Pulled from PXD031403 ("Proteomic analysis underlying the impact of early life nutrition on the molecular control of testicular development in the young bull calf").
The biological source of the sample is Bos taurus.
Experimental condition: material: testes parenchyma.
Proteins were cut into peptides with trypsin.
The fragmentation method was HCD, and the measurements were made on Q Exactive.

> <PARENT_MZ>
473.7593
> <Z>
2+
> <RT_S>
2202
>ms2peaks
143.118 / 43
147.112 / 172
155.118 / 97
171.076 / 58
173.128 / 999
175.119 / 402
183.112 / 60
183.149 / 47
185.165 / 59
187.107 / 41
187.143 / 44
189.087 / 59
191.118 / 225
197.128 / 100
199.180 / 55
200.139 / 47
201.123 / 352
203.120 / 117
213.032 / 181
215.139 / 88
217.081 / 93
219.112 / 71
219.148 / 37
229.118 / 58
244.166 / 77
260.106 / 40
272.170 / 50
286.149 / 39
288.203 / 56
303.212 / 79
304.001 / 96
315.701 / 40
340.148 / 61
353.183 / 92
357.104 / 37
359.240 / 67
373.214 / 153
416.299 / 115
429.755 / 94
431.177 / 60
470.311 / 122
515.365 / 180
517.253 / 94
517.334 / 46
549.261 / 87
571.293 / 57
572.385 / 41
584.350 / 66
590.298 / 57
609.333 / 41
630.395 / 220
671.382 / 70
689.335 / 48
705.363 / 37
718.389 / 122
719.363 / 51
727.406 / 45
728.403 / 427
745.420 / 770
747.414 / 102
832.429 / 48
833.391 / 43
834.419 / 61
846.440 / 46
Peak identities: 175.12 -> y1, 470.31 -> y4, 584.35 -> y5, 671.38 -> y6, 728.40 -> y7, 219.11 -> b2, 191.12 -> a2
ID: AFGSNPVVR, 0.98
Calculated mass: 945.5032 Da
Matched intensity: 18%
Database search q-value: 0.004
Stretches of unproven order: A1-F2, P6-V8
Likely also present: SLDDVIKR/2 at m/z 473.27, with 201.12 -> b2, 303.21 -> y2, 416.30 -> y3, 431.18 -> b4, 515.37 -> y4, 630.40 -> y5, 745.42 -> y6